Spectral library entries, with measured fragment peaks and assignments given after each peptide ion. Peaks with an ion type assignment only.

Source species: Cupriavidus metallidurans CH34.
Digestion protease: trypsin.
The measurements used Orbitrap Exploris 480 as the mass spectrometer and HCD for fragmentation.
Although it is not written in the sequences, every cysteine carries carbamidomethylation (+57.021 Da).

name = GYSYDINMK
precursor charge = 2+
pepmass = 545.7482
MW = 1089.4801
- 870.405 <194> [y7]
- 783.364 <94> [y6]
- 620.306 <151> [y5]
- 505.284 <112> [y4]
- 392.195 <172> [y3]
- 375.167 <89> [y3-NH3]
- 366.129 <160> [internal-SYD]
- 343.162 <135> [internal-DIN]
- 308.125 <57> [b3]
- 290.114 <40> [b3-H2O]
- 278.155 <96> [y2]
- 251.103 <69> [internal-YS]
- 229.118 <55> [internal-DI]
- 228.135 <82> [internal-IN]
- 223.107 <152> [internal-YS-CO]
- 221.092 <160> [b2]
- 201.124 <77> [internal-DI-CO]
- 193.097 <1000> [a2]
- 147.113 <164> [y1]
- 136.076 <909> [immonium Y]
- 130.086 <118> [y1-NH3]
- 129.102 <365> [y1-H2O]
END
P(correct): 0.99

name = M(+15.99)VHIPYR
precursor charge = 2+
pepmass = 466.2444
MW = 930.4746
- 784.448 <56> [y6]
- 685.377 <584> [y5]
- 548.319 <470> [y4]
- 435.235 <1000> [y3]
- 434.245 <80> [prec-CH4SO 2+]
- 418.209 <151> [y3-NH3]
- 417.223 <48> [y3-H2O]
- 384.170 <177> [b3]
- 366.159 <51> [b3-H2O]
- 343.194 <334> [y5 2+]
- 320.171 <182> [y2-H2O]
- 251.150 <168> [internal-HI]
- 223.155 <265> [internal-HI-CO]
- 219.116 <406> [a2]
- 175.119 <310> [y1]
- 158.092 <57> [y1-NH3]
- 136.076 <230> [immonium Y]
- 110.071 <482> [immonium H]
END
P(correct): 0.99